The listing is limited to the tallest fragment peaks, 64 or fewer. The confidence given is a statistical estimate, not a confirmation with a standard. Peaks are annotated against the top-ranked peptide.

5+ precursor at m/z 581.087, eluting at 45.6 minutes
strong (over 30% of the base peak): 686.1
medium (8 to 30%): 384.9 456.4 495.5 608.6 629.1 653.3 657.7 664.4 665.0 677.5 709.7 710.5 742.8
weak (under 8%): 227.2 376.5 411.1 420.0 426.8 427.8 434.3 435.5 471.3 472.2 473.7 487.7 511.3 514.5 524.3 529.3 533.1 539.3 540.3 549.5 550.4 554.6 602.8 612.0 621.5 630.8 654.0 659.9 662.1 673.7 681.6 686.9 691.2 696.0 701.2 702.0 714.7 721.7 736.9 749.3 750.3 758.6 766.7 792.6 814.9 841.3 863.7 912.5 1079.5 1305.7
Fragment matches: 456.4 b7++, 495.5 y14+++, 539.3 b4-H2O, 608.6 y17+++, 629.1 y11++, 653.3 b11++, 657.7 y12++, 664.4 y19+++, 686.1 y13++, 709.7 b12++, 742.8 y14++, 1079.5 b9
Candidates, best first:
1) [Carbamidomethyl]-THTC[Carbamidomethyl]PPC[Carbamidomethyl]PAPELLGGPSVFLFPPKPK	0.25
2) TH[Carbamidomethyl]TC[Carbamidomethyl]PPC[Carbamidomethyl]PAPELLGGPSVFLFPPKPK	0.10
The fragments leave the site open.
Measured neutral mass: 2900.399 Da

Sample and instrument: Taxonomy: Homo sapiens. The sample: material: cerebrospinal fluid; clinical group: pneumococcal meningitis; time: hospital admission, before antibiotics. Digestion of the proteins employed trypsin. Tandem mass spectra were obtained on LTQ Orbitrap by means of CID fragmentation. MS2 resolution: low (0.5 m/z tolerance).